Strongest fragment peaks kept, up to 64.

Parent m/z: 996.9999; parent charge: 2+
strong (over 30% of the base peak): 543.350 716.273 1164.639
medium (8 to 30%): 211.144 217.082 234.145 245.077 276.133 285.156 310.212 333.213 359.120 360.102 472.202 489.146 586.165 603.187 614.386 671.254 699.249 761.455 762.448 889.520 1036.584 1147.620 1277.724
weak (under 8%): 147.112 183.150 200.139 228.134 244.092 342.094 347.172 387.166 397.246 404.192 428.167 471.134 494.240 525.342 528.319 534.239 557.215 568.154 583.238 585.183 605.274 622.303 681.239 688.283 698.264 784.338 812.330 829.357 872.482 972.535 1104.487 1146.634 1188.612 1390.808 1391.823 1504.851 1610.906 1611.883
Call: DEDENLIQFQFAPLVSK
Est. probability: 99%
PTMs: none | Calculated mass: 1991.9840 Da | Explained intensity: 85% | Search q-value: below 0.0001 | Protein: Transporter (Bd1738, Q6MM98) | Position in protein: 109-125
Ions assigned: y1 147.112 | y2 234.145 | y3 333.213 | y5 543.350 | y6 614.386 | y7 761.455 | y8 889.520 | y9 1036.584 | y10 1164.639 | y11 1277.724 | y12 1390.808 | y13 1504.851 | b2 245.077 | b3 360.102 | b4 489.146 | b5 603.187 | b6 716.273 | b7 829.357 | b9 1104.487 | y5-H2O 525.342 | y8-NH3 872.482 | y10-H2O 1146.634 | y10-NH3 1147.620 | b3-H2O 342.094 | b4-H2O 471.134 | b5-H2O 585.183 | b5-NH3 586.165 | b6-H2O 698.264 | b6-NH3 699.249 | b7-NH3 812.330 | a2 217.082 | internal PL-CO 183.150 | internal NL-CO 200.139 | internal PL 211.144 | internal NL 228.134 | internal EN 244.092 | internal QF 276.133 | internal PLV 310.212 | internal QFA 347.172 | internal DEN 359.120 | internal PLVS 397.246 | internal QFQ 404.192 | internal DENL 472.202 | internal FQFA 494.240 | y12 iso1 1391.823
Further peaks fit a co-eluting peptide: VANVPLVLDTPLPEELFK (2+), giving b3 285.156 | y8 972.535 | y10 1188.612 | y14 1610.906

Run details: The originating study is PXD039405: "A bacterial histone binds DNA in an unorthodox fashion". Experimental condition: organism: Bdellovibrio bacteriovorus; material: cells; extract: whole cell extract; method: Q Exactive, HCD, 120 min gradient. Enzymatic digestion was performed using trypsin. MS/MS fragmentation: HCD.